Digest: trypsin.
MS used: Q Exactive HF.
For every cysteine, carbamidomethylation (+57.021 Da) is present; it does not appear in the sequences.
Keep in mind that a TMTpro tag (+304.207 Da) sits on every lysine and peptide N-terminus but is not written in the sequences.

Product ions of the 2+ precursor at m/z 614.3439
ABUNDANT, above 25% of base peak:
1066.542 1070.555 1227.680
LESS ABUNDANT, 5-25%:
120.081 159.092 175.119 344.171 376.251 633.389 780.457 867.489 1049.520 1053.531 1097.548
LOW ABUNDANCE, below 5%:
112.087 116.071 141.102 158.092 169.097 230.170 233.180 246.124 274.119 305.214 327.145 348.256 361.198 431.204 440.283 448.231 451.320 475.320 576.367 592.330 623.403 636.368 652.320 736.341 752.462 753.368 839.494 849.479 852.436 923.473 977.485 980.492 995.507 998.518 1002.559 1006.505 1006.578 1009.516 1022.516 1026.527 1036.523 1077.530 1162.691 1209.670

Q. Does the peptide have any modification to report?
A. No modification to report.

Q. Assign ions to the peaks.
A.
parent	1227.680
y(1)	175.119
imm W	159.092
b(4)	633.389
imm F	120.081
b(6)	867.489
b(5)	780.457
b(1)	376.251
y(2)-NH3	344.171
y(7)	852.436
b(2)	475.320
y(6)	753.368
a(5)	752.462
y(1)-NH3	158.092
y(5)	652.320
y(3)-NH3	431.204
y(2)	361.198
b(3)	576.367
b(6)-H2O	849.479
a(1)	348.256
whole tag	305.214
y(6)-NH3	736.341
a(6)	839.494
y(3)	448.231
imm R-NH3	112.087

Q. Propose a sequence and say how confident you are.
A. AVTGFSWR, almost certain, 99%